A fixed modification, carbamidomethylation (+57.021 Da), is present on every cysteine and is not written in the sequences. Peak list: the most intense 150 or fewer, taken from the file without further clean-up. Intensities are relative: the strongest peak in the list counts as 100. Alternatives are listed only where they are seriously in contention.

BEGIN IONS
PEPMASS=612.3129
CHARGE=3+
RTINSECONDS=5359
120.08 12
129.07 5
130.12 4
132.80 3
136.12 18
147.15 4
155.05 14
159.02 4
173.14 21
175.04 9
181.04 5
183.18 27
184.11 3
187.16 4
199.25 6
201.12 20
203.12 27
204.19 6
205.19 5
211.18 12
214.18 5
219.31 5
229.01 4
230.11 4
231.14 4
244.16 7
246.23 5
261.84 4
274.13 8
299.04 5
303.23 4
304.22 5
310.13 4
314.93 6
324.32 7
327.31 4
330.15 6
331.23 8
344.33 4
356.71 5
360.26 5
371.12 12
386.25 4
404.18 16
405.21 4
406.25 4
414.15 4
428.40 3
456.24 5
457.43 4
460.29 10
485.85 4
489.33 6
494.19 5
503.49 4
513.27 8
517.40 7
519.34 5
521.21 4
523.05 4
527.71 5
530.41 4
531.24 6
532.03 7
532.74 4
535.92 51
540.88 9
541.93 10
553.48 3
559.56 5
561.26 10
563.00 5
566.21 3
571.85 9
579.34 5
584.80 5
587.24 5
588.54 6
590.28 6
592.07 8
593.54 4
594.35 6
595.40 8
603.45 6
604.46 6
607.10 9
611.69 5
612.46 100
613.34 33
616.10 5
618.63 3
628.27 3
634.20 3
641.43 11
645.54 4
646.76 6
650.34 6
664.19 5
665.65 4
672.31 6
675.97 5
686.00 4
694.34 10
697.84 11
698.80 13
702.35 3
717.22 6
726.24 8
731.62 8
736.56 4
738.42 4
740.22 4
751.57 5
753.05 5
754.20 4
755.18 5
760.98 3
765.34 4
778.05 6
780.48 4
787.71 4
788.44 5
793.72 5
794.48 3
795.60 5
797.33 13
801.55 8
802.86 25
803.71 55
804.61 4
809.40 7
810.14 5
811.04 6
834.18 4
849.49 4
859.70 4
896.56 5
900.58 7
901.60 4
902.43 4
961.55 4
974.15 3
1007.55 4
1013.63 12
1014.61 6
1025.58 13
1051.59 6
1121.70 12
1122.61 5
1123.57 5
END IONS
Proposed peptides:
  VMPICLPSKDYAEVGR (strong)
Modifications: only the fixed ones
Monoisotopic mass: 1833.9117 Da
Precursor mass error: +2.8 ppm
Share of listed intensity explained: 18%
Residues whose order the peaks leave open: V1-M2, P3-I4, C5-L6, P7-K9, V14-G15
Assignments: 136.12 is Y immonium, 175.04 is y1, 203.12 is a2, 310.13 is b3-H2O, 331.23 is y3, 460.29 is y4, 531.24 is y5, 535.92 is y14+++, 561.26 is y10++, 694.34 is y6, 697.84 is y12++, 753.05 is b13++, 802.86 is y14++ or b14++, 809.40 is y7, 1121.70 is y10, 1122.61 is y10 13C

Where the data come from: Species sampled: Homo sapiens. Experimental condition: material: neuron-derived exosomes from blood plasma; extract: L1CAM immunocapture, S-trap tryptic digest. Digestion enzyme: trypsin. Spectra were recorded on Orbitrap Fusion using HCD fragmentation. Fragment tolerance: 0.5 m/z.